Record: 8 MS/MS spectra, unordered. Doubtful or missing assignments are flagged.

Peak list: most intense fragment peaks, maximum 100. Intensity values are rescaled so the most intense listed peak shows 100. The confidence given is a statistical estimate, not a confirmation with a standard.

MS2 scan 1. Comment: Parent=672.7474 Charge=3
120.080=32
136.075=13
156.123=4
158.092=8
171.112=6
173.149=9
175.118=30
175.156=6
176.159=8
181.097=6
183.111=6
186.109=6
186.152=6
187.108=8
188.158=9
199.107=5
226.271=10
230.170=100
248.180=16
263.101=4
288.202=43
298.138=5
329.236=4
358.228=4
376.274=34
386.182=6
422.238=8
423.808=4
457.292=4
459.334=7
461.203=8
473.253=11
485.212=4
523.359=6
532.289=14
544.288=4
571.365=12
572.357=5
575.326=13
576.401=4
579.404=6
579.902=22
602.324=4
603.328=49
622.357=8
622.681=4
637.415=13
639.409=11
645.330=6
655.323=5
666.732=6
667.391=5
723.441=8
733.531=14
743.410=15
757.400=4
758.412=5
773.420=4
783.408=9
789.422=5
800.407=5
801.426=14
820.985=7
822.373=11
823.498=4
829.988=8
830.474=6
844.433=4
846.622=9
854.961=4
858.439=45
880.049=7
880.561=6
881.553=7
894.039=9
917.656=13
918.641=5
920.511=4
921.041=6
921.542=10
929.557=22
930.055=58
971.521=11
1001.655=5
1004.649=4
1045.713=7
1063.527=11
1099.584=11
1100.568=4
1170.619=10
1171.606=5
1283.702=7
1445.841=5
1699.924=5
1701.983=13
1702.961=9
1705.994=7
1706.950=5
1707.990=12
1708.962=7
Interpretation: (tmt)-LK(succ)GDDLQAIK(tmt)K(tmt)
Confidence in the match: high, 90%
Calculated mass: 2015.2235 Da
Fragment ions: 376.274 [y1] | 733.531 [y2] | 846.622 [y3] | 423.808 [y3++] | 917.656 [y4] | 459.334 [y4++] | 1045.713 [y5] | 523.359 [y5++] | 579.902 [y6++] | 637.415 [y7++] | 723.441 [y9++] | 571.365 [b2] | 743.410 [b4] | 858.439 [b5] | 971.521 [b6] | 1099.584 [b7] | 1170.619 [b8] | 1283.702 [b9] | 820.985 [b10++] | 230.170 [whole tag]

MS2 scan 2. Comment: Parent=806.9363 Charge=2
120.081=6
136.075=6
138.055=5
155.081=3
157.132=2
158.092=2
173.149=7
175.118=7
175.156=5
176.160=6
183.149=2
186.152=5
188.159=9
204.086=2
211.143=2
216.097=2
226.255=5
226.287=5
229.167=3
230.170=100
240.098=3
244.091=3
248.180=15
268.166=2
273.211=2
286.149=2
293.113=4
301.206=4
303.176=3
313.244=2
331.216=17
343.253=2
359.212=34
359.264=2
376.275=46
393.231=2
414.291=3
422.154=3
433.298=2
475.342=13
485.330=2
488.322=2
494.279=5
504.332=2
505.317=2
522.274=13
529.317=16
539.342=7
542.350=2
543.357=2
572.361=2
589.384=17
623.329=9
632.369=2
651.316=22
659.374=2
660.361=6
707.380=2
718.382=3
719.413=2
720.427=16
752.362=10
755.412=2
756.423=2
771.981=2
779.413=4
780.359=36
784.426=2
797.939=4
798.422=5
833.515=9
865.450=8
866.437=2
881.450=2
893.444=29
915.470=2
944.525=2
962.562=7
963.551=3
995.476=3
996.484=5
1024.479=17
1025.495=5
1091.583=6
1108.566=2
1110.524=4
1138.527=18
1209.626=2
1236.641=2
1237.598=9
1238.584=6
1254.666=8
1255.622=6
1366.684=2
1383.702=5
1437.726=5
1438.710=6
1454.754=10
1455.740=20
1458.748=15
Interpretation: (tmt)-EYQ(deam)ELMNVK(tmt)
Confidence in the match: very high, 99%
Calculated mass: 1611.8584 Da
Fragment ions: 376.275 [y1] | 475.342 [y2] | 589.384 [y3] | 720.427 [y4] | 833.515 [y5] | 962.562 [y6] | 1091.583 [y7] | 1254.666 [y8] | 359.212 [b1] | 522.274 [b2] | 651.316 [b3] | 780.359 [b4] | 893.444 [b5] | 1024.479 [b6] | 1138.527 [b7] | 1237.598 [b8] | 572.361 [y3-NH3] | 1236.641 [y8-H2O] | 331.216 [a1] | 494.279 [a2] | 623.329 [a3] | 752.362 [a4] | 865.450 [a5] | 996.484 [a6] | 1110.524 [a7] | 797.939 [parent-H2O++] | 798.422 [parent-NH3++] | 293.113 [internal YQ(deam)] | 422.154 [internal YQ(deam)E] | 136.075 [Y immonium] | 230.170 [whole tag]

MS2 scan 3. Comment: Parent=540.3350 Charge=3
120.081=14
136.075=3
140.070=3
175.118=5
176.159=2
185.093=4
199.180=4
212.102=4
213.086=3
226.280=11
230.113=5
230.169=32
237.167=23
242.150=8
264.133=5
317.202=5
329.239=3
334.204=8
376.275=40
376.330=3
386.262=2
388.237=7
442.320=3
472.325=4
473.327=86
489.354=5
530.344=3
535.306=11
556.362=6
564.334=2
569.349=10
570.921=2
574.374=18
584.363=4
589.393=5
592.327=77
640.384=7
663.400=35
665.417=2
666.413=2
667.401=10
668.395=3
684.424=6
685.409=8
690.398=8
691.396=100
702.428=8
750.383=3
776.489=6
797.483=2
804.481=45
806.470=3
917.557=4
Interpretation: (tmt)-SAFGVILQTPK(tmt)
Confidence in the match: very high, 99%
Calculated mass: 1617.9860 Da
Specificity: one end was not made by the enzyme
Fragment ions: 376.275 [y1] | 473.327 [y2] | 237.167 [y2++] | 574.374 [y3] | 702.428 [y4] | 317.202 [b1] | 388.237 [b2] | 535.306 [b3] | 592.327 [b4] | 691.396 [b5] | 804.481 [b6] | 917.557 [b7] | 556.362 [y3-H2O] | 684.424 [y4-H2O] | 685.409 [y4-NH3] | 564.334 [a4] | 663.400 [a5] | 776.489 [a6] | 212.102 [internal QT-H2O] | 230.113 [internal QT] | 242.150 [internal LQ] | 120.081 [F immonium] | 230.169 [whole tag]

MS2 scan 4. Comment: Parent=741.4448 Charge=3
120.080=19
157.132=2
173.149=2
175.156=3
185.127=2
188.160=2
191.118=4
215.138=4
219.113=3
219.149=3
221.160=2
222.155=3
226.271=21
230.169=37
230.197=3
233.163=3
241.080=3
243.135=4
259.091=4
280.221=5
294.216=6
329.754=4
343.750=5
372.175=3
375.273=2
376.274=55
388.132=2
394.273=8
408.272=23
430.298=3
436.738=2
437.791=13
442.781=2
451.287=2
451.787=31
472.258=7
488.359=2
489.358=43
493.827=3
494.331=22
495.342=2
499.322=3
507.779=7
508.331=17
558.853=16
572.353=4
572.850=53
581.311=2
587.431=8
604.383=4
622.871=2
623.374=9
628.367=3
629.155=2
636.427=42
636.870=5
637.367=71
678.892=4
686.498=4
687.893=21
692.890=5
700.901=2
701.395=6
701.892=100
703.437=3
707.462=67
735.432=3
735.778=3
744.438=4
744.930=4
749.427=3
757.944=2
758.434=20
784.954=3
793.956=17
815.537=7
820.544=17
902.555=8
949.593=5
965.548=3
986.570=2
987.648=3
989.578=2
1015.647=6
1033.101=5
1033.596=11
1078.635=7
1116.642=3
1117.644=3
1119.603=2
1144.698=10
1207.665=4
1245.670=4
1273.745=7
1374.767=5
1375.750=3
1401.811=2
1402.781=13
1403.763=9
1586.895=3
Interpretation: (tmt)-K(tmt)VESLQ(deam)EEIAFLK(tmt)
Confidence in the match: very high, 99%
Calculated mass: 2221.3178 Da
Fragment ions: 376.274 [y1] | 489.358 [y2] | 636.427 [y3] | 707.462 [y4] | 820.544 [y5] | 949.593 [y6] | 1078.635 [y7] | 1207.665 [y8] | 587.431 [b1] | 294.216 [b1++] | 686.498 [b2] | 343.750 [b2++] | 815.537 [b3] | 408.272 [b3++] | 902.555 [b4] | 451.787 [b4++] | 1015.647 [b5] | 508.331 [b5++] | 1144.698 [b6] | 572.850 [b6++] | 1273.745 [b7] | 637.367 [b7++] | 1402.781 [b8] | 701.892 [b8++] | 758.434 [b9++] | 1586.895 [b10] | 793.956 [b10++] | 442.781 [b4-H2O++] | 499.322 [b5-H2O++] | 628.367 [b7-H2O++] | 692.890 [b8-H2O++] | 749.427 [b9-H2O++] | 784.954 [b10-H2O++] | 735.432 [parent-H2O+++] | 735.778 [parent-NH3+++] | 157.132 [internal IA-CO] | 185.127 [internal IA] | 191.118 [internal AF-CO] | 215.138 [internal LQ(deam)-CO] | 219.113 [internal AF] | 241.080 [internal Q(deam)E-H2O] | 243.135 [internal LQ(deam)] | 259.091 [internal Q(deam)E] | 372.175 [internal LQ(deam)E] | 388.132 [internal Q(deam)EE] | 120.080 [F immonium] | 230.169 [whole tag]

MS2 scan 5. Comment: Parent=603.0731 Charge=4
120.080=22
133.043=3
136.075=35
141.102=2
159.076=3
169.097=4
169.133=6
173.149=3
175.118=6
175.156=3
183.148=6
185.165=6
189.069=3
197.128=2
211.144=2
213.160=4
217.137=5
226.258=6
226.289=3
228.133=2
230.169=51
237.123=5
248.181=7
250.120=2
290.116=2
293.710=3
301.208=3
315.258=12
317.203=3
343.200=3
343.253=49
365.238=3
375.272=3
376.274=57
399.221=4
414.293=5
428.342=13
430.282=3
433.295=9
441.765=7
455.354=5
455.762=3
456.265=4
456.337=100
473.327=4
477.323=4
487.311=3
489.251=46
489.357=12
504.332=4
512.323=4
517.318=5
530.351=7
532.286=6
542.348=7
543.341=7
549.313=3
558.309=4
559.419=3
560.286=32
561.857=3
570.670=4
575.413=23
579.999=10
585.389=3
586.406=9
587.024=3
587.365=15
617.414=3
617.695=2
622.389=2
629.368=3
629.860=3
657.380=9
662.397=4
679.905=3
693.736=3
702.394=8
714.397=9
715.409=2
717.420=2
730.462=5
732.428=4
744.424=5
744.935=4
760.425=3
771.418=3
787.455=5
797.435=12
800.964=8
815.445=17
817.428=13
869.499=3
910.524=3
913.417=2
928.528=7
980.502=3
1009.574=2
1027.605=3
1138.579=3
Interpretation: (tmt)-AIQDGTIVLMGTYDDGAT(-h2o)K(tmt)
Confidence in the match: low, 50%
Fragment ions: 376.274 [y1] | 530.351 [y3] | 587.365 [y4] | 702.394 [y5] | 817.428 [y6] | 980.502 [y7] | 1138.579 [y9] | 301.208 [b1] | 414.293 [b2] | 542.348 [b3] | 657.380 [b4] | 714.397 [b5] | 815.445 [b6] | 928.528 [b7] | 1027.605 [b8] | 797.435 [b6-H2O] | 910.524 [b7-H2O] | 1009.574 [b8-H2O] | 787.455 [a6] | 290.116 [internal MGT] | 136.075 [Y immonium] | 230.169 [whole tag]

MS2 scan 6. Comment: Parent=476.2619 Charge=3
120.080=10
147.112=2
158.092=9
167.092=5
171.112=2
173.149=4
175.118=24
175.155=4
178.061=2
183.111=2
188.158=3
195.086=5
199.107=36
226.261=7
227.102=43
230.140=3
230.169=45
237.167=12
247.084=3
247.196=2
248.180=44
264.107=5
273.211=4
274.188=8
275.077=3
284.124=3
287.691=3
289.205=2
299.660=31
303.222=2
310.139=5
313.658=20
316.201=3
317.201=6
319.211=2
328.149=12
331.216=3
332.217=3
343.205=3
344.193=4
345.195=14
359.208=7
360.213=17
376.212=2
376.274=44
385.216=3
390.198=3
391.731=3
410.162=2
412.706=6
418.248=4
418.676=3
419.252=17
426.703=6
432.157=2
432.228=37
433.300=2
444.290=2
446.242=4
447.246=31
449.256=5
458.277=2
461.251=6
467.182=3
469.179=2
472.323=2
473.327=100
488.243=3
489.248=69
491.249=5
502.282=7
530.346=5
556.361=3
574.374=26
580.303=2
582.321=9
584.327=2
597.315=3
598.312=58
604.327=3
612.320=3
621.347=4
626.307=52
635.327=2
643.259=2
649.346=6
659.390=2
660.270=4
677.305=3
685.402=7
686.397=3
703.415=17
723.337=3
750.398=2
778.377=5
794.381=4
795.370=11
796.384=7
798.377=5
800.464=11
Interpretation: (tmt)-SDGHPETPK(tmt) as its M+1 isotope
Confidence in the match: very high, 99%
Calculated mass: 1424.7665 Da
Fragment ions: 376.274 [y1] | 473.327 [y2] | 237.167 [y2++] | 574.374 [y3] | 287.691 [y3++] | 703.415 [y4] | 800.464 [y5] | 317.201 [b1] | 432.228 [b2] | 489.248 [b3] | 626.307 [b4] | 313.658 [b4++] | 426.703 [b6++] | 556.361 [y3-H2O] | 685.402 [y4-H2O] | 343.205 [y4-H2O++] | 391.731 [y5-H2O++] | 289.205 [a1] | 461.251 [a3] | 598.312 [a4] | 167.092 [internal GH-CO] | 171.112 [internal TP-CO] | 195.086 [internal GH] | 199.107 [internal TP] | 227.102 [internal PE] | 310.139 [internal PET-H2O] | 328.149 [internal PET] | 230.169 [whole tag]

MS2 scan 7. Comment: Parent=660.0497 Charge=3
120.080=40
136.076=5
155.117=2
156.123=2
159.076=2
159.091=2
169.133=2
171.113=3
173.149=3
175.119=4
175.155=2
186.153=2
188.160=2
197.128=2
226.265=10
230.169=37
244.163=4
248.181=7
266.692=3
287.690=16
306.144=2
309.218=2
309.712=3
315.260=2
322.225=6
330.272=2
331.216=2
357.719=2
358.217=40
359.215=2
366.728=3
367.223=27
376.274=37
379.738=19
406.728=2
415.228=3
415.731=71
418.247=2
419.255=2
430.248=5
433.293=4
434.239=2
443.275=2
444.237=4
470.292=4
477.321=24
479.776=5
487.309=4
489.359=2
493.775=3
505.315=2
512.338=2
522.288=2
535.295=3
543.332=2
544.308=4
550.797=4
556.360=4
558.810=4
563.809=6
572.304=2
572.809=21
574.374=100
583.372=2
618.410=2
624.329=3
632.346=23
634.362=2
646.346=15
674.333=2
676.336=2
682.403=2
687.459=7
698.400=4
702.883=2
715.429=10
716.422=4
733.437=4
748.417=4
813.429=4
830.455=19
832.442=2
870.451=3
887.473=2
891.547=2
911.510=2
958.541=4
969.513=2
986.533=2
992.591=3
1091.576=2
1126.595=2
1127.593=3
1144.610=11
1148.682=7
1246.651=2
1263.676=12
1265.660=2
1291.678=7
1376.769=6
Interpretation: (tmt)-TRLDN(deam)GVTGFIPTK(tmt)
Confidence in the match: very high, 99%
Calculated mass: 1977.1301 Da
Fragment ions: 376.274 [y1] | 477.321 [y2] | 574.374 [y3] | 287.690 [y3++] | 687.459 [y4] | 891.547 [y6] | 992.591 [y7] | 1148.682 [y9] | 331.216 [b1] | 244.163 [b2++] | 715.429 [b4] | 358.217 [b4++] | 830.455 [b5] | 415.731 [b5++] | 887.473 [b6] | 444.237 [b6++] | 986.533 [b7] | 493.775 [b7++] | 1144.610 [b9] | 572.809 [b9++] | 1291.678 [b10] | 646.346 [b10++] | 702.883 [b11++] | 556.360 [y3-H2O] | 470.292 [b2-NH3] | 583.372 [b3-NH3] | 698.400 [b4-NH3] | 813.429 [b5-NH3] | 406.728 [b5-H2O++] | 870.451 [b6-NH3] | 969.513 [b7-NH3] | 535.295 [b8-H2O++] | 1126.595 [b9-H2O] | 1127.593 [b9-NH3] | 563.809 [b9-H2O++] | 958.541 [a7] | 1263.676 [a10] | 159.076 [internal TG] | 306.144 [internal TGF] | 120.080 [F immonium] | 230.169 [whole tag]

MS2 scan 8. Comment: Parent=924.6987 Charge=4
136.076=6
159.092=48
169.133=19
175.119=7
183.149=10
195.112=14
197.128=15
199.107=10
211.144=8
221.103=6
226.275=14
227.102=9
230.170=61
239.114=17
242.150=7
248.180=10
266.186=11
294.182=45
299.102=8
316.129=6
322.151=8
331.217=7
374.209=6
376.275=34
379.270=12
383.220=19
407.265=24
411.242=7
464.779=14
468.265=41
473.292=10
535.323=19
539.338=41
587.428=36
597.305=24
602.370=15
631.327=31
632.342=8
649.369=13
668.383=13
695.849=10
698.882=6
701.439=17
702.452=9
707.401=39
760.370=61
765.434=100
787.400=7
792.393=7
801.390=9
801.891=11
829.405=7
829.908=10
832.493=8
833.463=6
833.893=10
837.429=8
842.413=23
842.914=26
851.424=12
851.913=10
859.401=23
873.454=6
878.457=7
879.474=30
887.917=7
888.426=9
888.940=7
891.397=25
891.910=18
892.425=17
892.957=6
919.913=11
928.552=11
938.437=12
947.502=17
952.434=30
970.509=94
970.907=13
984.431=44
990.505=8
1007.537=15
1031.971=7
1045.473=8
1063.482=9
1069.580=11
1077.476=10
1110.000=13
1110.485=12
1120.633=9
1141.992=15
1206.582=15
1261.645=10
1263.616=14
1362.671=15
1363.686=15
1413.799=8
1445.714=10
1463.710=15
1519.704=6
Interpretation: (tmt)-K(tmt)PEDW(diox)DEEM(ox)DGEWEPPVIQNPEYK(tmt)
Confidence in the match: high, 90%
Calculated mass: 3694.7594 Da
Fragment ions: 376.275 [y1] | 539.338 [y2] | 668.383 [y3] | 765.434 [y4] | 383.220 [y4++] | 879.474 [y5] | 1007.537 [y6] | 1413.799 [y10] | 707.401 [y10++] | 587.428 [b1] | 407.265 [b3++] | 928.552 [b4] | 464.779 [b4++] | 1261.645 [b6] | 631.327 [b6++] | 695.849 [b7++] | 760.370 [b8++] | 833.893 [b9++] | 891.397 [b10++] | 919.913 [b11++] | 984.431 [b12++] | 1077.476 [b13++] | 1141.992 [b14++] | 990.505 [y6-NH3] | 698.882 [y10-NH3++] | 169.133 [internal PV-CO] | 195.112 [internal PP] | 197.128 [internal PV] | 199.107 [internal PE-CO] | 227.102 [internal PE] | 242.150 [internal IQ] | 294.182 [internal PPV] | 316.129 [internal EW] | 535.323 [internal PPVIQ] | 649.369 [internal PPVIQN] | 136.076 [Y immonium] | 159.092 [W immonium] | 230.170 [whole tag]

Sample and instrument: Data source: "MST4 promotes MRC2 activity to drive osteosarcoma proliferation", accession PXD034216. Species of origin: Homo sapiens. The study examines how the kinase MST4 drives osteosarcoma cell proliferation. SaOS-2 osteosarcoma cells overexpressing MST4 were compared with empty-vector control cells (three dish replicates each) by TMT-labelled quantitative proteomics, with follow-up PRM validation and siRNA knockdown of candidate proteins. Conditions of this sample: strain: SaOS-2; material: osteosarcoma cells; tmt mix: MST4 overexpression and empty vector control, three replicates each. The sample was digested using trypsin. The mass spectrometer used was Orbitrap Fusion, with HCD as the fragmentation method.